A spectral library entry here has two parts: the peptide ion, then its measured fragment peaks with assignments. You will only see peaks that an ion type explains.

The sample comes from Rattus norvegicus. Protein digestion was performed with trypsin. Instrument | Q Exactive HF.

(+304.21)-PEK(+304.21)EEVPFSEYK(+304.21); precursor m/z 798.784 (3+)
305.2142	14	intact tag
451.3195	23	y1
531.3091	9	b2
546.8304	7	b4(2+)
614.3828	21	y2
743.4255	11	y3
830.4574	26	y4
977.5261	11	y5
1074.5789	93	y6
1173.6470	9	y7
1193.7010	13	a5
1221.6962	100	b5
1292.7701	28	a6
1320.7648	77	b6
1564.8859	9	b8
1780.9592	8	b10
2394.3352	59	precursor
Match probability: 99%

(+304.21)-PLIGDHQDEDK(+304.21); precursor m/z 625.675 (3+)
110.0712	100	H immonium
305.2142	15	intact tag
451.3197	23	y1
515.3510	18	b2
566.3463	10	y2
628.4352	12	b3
695.3891	13	y3
800.4835	51	b5
810.4160	28	y4
909.5469	12	a6
921.4500	6	y5-17
937.5419	14	b6
938.4733	11	y5
1065.6005	8	b7
1075.5343	10	y6
1180.6254	12	b8
1247.5825	7	y8
1424.6956	8	b10
1875.0052	17	precursor
Match probability: 99%

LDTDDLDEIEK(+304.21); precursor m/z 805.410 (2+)
189.0869	5	int. DT-28
201.1233	17	a2
217.0818	18	int. DT
229.1182	31	b2
245.0768	7	int. DE
305.2144	11	intact tag
314.0983	9	int. DTD-18
330.1658	7	b3
332.1088	37	int. DTD
344.1452	11	int. DDL
358.1607	7	int. LDE
427.1821	8	b4-18
445.1927	13	b4
447.1357	24	int. DTDD
451.3198	60	y1
459.1721	6	int. DDLD
532.2249	6	a5
542.2092	22	b5-18
560.2197	30	b5
562.3519	14	y2-18
580.3624	100	y2
673.3037	6	b6
693.4467	59	y3
822.4891	42	y4
919.5051	6	y5-18
937.5158	70	y5
1050.6003	16	y6
1165.6266	9	y7
Match probability: 99%

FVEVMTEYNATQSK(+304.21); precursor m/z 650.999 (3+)
120.0807	67	F immonium
136.0757	33	Y immonium
201.1233	11	int. VE-28
219.1491	73	a2
229.1183	13	int. VE
230.1134	7	int. TQ
231.0975	9	int. TE
247.1441	34	b2
278.1136	12	int. YN
305.2144	10	intact tag
376.1864	34	b3
451.3199	54	y1
475.2548	11	b4
538.3520	100	y2
648.4007	18	y3-18
649.3838	23	y3-17
666.4106	32	y3
767.4581	27	y4
818.3760	6	b7-18
820.4830	9	y5-18
838.4954	9	y5
952.5375	5	y6
Match probability: 99%